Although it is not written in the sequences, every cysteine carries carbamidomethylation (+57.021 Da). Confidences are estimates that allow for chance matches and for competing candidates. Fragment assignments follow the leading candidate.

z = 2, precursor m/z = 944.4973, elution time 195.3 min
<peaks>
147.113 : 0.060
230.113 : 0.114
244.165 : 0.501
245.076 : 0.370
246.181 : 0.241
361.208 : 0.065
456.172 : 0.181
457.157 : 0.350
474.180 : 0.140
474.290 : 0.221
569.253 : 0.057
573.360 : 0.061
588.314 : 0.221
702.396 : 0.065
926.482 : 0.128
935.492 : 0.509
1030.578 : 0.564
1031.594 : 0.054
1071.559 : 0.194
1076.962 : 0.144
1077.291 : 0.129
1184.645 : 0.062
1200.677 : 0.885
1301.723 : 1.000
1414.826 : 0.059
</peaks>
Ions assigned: y_1 147.11 | y_2 246.18 | y_3 361.21 | y_4 474.29 | y_5 573.36 | y_6 702.40 | y_9 1030.58 | y_11 1200.68 | y_12 1301.72 | y_13 1414.83 | b_2 230.11 | b_4 474.18 | b_4-H2O 456.17 | b_4-NH3 457.16 | b_5-H2O 569.25 | precursor-H2O 2+ 935.49 | internal-DE 245.08
ID: QTDELTGLTNIEVLDVK, 0.99
Mods: none
Chemical formula: C81H138N20O31
Protein match: DNA-directed RNA polymerase subunit beta' (rpoC, Q88QP1)
Measured neutral mass: 1886.980 Da
Stretches of unproven order: Q1-T2, D3-E4, G7-L8, T9-I11

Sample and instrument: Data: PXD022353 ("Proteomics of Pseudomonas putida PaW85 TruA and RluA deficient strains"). The sample comes from Pseudomonas putida KT2440. Digestion of the proteins employed trypsin. The data come from LTQ Orbitrap XL.